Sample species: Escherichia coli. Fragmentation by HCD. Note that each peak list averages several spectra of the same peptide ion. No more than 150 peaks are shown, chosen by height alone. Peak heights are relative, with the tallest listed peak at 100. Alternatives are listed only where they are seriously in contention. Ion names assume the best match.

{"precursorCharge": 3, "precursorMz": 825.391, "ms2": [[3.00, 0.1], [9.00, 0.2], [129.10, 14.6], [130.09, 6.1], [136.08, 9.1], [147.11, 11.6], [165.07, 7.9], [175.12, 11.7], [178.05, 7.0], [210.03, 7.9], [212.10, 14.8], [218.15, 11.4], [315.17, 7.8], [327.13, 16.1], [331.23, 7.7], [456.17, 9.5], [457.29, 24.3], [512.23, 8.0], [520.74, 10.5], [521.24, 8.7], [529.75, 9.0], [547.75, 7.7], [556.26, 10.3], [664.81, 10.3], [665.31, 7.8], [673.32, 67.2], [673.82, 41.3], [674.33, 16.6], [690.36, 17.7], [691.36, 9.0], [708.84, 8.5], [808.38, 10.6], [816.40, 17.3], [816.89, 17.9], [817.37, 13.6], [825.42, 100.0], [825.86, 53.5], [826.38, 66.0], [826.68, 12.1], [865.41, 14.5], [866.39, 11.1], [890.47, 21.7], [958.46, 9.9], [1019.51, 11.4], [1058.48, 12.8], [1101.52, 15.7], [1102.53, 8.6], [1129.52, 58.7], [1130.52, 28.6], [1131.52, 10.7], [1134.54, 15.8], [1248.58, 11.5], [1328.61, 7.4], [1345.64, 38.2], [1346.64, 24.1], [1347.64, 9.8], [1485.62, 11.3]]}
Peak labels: 129.10 [y1-H2O]; 130.09 [y1-NH3]; 147.11 [y1]; 212.10 [int(PN)]; 218.15 [y2]; 315.17 [int(SIN)]; 327.13 [int(PND)]; 331.23 [y3]; 456.17 [int(PNDE)]; 520.74 [b10-H2O++]; 521.24 [b10-H2O++ 13C]; 529.75 [b10++]; 556.26 [b11-H2O++]; 664.81 [y12-NH3++]; 665.31 [y12-NH3++ 13C]; 673.32 [y12++]; 673.82 [y12++ 13C]; 674.33 [y12++ 13C2]; 690.36 [y6]; 691.36 [y6 13C]; 708.84 [y13++]; 890.47 [y8]; 1019.51 [y9]; 1058.48 [b10]; 1101.52 [a11]; 1102.53 [a11 13C]; 1129.52 [b11]; 1130.52 [b11 13C]; 1131.52 [b11 13C2]; 1134.54 [y10]; 1248.58 [y11]; 1328.61 [y12-NH3]; 1345.64 [y12]; 1346.64 [y12 13C]; 1347.64 [y12 13C2]
Best hit: GDLRQSNGETAPNDESINNMLAK, probable, 90%
PTMs: none | Formula: C99H164N32O40S | Monoisotopic mass: 2473.1503 Da | Cleavages seen: 10 of 22 | Order not fixed by the main ion series: G1-T10, S16-I17, N18-M20